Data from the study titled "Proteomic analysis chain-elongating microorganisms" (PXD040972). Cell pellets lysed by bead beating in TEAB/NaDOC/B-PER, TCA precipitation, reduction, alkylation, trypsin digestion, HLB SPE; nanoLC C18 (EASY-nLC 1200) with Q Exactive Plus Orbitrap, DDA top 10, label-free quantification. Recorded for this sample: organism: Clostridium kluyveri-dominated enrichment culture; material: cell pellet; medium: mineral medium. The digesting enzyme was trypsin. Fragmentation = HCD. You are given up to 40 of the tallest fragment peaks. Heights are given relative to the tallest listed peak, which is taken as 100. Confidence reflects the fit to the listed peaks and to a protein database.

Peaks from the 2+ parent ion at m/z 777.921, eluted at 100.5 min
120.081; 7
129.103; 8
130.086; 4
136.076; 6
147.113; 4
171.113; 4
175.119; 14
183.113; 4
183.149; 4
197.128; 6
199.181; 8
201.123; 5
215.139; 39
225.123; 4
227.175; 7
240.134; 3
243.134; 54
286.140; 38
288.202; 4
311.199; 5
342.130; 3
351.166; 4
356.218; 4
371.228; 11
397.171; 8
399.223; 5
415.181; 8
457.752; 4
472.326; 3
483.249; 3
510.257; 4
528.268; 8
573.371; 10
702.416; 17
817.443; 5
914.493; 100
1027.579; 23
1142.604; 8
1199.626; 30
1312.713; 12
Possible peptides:
1. IEIGDLPDETAIIR 99%
Modifications: none
Elemental formula: C68H115N17O24
Calculated monoisotopic mass: 1553.8301 Da
Intensity explained: 83%
Bond coverage: 11 of 13
Residues the ladder does not order: I1-E2, A11-I12
Ion assignments:
171.113  int IG
175.119  y1
199.181  int II-CO
215.139  a2
225.123  b2-H2O
227.175  int II
243.134  b2
286.140  int IGD
288.202  y2
342.130  int PDE
356.218  b3
399.223  int IGDL
415.181  int EIGD
457.752  y8^2
472.326  y4
510.257  b5-H2O
528.268  b5
573.371  y5
702.416  y6
817.443  y7
914.493  y8
1027.579  y9
1142.604  y10
1199.626  y11
1312.713  y12